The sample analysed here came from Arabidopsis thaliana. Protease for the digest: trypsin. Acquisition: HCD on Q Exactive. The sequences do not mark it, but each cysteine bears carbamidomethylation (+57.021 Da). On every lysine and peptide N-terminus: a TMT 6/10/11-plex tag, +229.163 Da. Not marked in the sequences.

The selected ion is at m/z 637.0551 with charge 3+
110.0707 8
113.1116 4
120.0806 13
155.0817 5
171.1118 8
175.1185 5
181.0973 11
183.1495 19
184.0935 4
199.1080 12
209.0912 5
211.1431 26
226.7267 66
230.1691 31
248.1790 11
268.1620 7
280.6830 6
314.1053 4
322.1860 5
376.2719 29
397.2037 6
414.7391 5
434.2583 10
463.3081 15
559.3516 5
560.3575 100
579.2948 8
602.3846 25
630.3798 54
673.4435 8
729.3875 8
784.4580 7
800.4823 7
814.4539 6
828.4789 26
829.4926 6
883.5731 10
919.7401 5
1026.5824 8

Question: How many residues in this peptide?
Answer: 14 amino acid residues.

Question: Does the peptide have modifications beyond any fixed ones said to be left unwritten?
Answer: No, there is none to report.

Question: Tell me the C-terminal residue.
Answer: Lysine, K.

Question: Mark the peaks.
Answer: y1 at 376.2719, y2 at 463.3081, y3 at 560.3575, y3^2+ at 280.6830, y4 at 673.4435, y6 at 883.5731, b2 at 434.2583, b4 at 630.3798, b6 at 828.4789, b8 at 1026.5824, a4 at 602.3846, a6 at 800.4823, int GP at 155.0817, int PT-CO at 171.1118, int PT-H2O at 181.0973, int PL-CO at 183.1495, int PT at 199.1080, int PL at 211.1431, int PTPT at 397.2037, immonium F at 120.0806, intact tag at 230.1691, b6 13C at 829.4926

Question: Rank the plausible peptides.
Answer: {"FGPVPTPTPLIPSK": 0.99}

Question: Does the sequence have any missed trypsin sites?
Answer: Missed cleavages: none.

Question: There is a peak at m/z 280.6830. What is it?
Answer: Peak m/z 280.6830 -> y3^2+: the last 3 residues (PSK), charge 2+.

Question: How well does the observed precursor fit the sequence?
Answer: Using the theoretical m/z of 637.0569, one obtains an error of -2.9 ppm.